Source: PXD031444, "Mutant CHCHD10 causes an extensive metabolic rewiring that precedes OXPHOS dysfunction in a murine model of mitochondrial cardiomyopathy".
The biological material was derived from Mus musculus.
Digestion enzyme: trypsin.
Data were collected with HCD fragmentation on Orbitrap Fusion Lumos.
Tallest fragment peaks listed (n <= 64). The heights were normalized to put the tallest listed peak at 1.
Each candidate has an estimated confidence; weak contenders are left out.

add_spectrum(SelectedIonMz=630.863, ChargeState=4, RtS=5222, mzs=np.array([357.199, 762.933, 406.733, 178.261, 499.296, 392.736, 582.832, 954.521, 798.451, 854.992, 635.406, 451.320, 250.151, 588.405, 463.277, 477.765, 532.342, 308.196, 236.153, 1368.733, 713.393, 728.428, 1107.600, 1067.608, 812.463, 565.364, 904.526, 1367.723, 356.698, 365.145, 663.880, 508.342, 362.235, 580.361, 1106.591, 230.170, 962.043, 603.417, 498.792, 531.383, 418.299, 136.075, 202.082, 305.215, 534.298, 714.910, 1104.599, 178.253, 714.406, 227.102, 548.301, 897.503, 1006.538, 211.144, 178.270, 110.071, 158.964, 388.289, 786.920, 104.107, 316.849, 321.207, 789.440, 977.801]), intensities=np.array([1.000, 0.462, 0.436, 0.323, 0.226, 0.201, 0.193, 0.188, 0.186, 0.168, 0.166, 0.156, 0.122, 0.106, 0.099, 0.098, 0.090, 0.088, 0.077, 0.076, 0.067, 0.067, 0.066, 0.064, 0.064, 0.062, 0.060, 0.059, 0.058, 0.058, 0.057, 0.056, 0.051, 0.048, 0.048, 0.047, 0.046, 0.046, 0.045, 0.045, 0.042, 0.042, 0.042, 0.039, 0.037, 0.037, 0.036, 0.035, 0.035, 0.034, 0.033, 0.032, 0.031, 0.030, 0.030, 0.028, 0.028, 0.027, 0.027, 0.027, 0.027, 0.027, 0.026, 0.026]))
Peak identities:
| m/z | ion |
|---|---|
| 451.32 | y1 |
| 580.36 | y2 |
| 663.88 | y9^2 |
| 714.41 | y10^2 |
| 762.93 | y11^2 |
| 798.45 | y12^2 |
| 854.99 | y13^2 |
| 904.53 | y14^2 |
| 962.04 | y15^2 |
| 362.24 | b1 |
| 499.30 | b2 |
| 250.15 | b2^2 |
| 713.39 | b4 |
| 357.20 | b4^2 |
| 812.46 | b5 |
| 406.73 | b5^2 |
| 463.28 | b6^2 |
| 498.79 | b7^2 |
| 786.92 | b12^2 |
| 789.44 | y12-18^2 |
| 110.07 | immonium H |
| 305.22 | tag ion |
| 714.91 | y10^2 iso1 |
Peptide candidates:
1) (tmtpro)-GHVDVLAPTVQELAALEK(tmtpro) with a sodium ion in place of a proton (+21.982 Da) (unlocalised), 90%
Source protein: ATP-dependent RNA helicase DDX1 (Ddx1, Q91VR5)
Location: 703-720
Species: Mus musculus
Measured neutral mass: 2519.423 Da